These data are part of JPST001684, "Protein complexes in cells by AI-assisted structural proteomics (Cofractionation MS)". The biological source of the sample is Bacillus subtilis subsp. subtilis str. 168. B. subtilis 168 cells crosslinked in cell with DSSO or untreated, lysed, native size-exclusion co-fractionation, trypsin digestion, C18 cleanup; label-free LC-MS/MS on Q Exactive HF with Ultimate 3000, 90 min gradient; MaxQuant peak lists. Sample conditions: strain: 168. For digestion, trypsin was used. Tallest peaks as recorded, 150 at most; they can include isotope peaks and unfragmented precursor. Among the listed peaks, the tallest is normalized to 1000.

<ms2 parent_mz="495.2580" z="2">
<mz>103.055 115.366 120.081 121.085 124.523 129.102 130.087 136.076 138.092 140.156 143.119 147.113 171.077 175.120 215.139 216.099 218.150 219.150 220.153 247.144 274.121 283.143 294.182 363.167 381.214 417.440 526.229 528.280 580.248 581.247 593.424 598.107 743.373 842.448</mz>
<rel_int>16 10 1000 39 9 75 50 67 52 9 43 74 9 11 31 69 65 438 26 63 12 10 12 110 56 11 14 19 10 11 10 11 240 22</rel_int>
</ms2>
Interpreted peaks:
120.081 → imm F
121.085 → imm F isotope
129.102 → y1-H2O
130.087 → y1-NH3
136.076 → imm Y
147.113 → y1
216.099 → int(TN)
218.150 → y2
219.150 → a2
220.153 → a2 isotope
247.144 → b2
363.167 → int(TNF)
381.214 → y3
526.229 → int(TNFY)
528.280 → y4
743.373 → y6
842.448 → y7
Possible peptides: {"FVTNFYAK": "firm"}
Modified residues: none
Chemical formula: C49H68N10O12
Calculated monoisotopic mass: 988.5018 Da
Precursor mass error: -0.4 ppm
Share of listed intensity explained: 90%
Backbone bonds with an ion: 6 of 7
From protein: Nicotinate phosphoribosyltransferase (pncB, O32090)
Organism: Bacillus subtilis